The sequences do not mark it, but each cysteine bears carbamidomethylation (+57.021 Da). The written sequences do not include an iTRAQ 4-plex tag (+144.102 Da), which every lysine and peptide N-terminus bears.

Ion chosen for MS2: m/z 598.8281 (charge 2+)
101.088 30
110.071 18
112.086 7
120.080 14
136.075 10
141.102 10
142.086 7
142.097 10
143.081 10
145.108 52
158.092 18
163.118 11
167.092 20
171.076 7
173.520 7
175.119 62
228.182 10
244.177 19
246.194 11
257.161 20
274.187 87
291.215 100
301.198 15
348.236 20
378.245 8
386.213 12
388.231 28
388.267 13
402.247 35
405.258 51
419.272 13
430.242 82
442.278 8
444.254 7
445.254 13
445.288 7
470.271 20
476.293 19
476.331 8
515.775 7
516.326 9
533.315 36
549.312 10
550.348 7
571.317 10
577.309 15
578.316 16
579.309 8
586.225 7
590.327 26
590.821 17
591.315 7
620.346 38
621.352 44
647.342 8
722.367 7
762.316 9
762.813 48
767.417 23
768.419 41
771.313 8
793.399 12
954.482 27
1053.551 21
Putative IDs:
1. VGEFSGANK - confident, 99%
Modifications: only the fixed ones | Molecular formula: C47[13C]6H85N13[15N]2O16 | Mass error: -2.0 ppm | Matched intensity: 46% | Bond coverage: 8 of 8 | Source protein: Thioredoxin (TXN, P10599) | Position in protein: 86-94 | Organism: Homo sapiens | Observed mass: 1195.642 Da
Matched peaks: 120.08 imm(F), 145.11 cleaved tag, 244.18 b1, 274.19 y1-NH3, 291.22 y1, 301.20 b2, 388.23 y2-NH3, 402.25 a3, 405.26 y2, 430.24 b3, 476.29 y3, 533.32 y4, 549.31 a4, 577.31 b4, 620.35 y5, 767.42 y6

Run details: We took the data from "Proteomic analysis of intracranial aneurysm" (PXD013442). The sample was prepared from Homo sapiens. Sample conditions: material: brain vessel tissue; groups in itraq mix: control and three intracranial aneurysm subgroups (pooled). The proteins underwent trypsin digestion. Acquisition details: instrument LTQ Orbitrap, fragmentation HCD.